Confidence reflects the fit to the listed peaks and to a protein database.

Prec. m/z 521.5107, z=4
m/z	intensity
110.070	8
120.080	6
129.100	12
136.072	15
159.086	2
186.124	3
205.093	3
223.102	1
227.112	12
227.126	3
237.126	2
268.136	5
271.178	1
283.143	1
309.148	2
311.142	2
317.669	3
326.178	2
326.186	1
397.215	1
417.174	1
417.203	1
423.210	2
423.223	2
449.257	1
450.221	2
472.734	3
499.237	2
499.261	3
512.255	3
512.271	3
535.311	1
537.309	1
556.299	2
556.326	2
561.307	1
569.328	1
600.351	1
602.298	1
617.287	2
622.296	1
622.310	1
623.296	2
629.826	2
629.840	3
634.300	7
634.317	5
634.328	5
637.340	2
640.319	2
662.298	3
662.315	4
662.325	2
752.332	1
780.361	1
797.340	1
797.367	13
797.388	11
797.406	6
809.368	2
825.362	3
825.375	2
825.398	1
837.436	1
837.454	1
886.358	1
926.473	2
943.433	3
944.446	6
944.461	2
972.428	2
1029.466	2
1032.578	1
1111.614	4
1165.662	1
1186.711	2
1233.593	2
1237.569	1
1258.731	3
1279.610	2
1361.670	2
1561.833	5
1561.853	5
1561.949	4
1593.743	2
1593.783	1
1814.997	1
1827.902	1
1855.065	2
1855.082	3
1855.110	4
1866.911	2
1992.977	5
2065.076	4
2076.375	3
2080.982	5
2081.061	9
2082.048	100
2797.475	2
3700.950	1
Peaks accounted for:
- 227.112: y2
- 326.186: y3
- 512.255: y4
- 640.319: y5
- 926.473: y8
- 1111.614: y10
- 556.299: y10^2
- 629.840: y11^2
- 268.136: b2
- 499.237: b4
- 662.315: b5
- 825.375: b6
- 972.428: b7
- 1029.466: b8
- 623.296: y5-17
- 634.317: a5
- 797.367: a6
- 944.446: a7
- 110.070: Imm-H
- 120.080: Imm-F
Top candidate: [Gln->pyro-Glu]-QRKCYYFGKGTKQWVHA
Certainty: 0.99
Monoisotopic mass: 2082.0258 Da
Matched intensity: 21%
Bonds covered: 11 of 16
Source protein: Low affinity immunoglobulin epsilon Fc receptor (FCER2, P06734)
Residues: 171-187

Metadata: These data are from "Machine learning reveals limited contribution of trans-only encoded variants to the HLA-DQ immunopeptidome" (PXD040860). organism=Homo sapiens. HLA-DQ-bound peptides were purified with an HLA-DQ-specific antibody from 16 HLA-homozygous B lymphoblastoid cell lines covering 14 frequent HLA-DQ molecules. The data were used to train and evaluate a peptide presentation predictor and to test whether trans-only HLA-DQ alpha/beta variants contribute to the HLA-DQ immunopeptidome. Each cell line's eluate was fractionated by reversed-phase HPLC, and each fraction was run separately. Experimental condition: run type: fraction series; strain: IHW09060; material: HLA-homozygous B lymphoblastoid cells; medium: RPMI with 15% fetal bovine serum and sodium pyruvate; extract: HLA-DQ-bound peptides (SPVL3 antibody affinity eluate); fraction: RP-HPLC fraction 20. No enzymatic digestion preceded the measurement of these peptides. The measurements were made on TripleTOF 5600.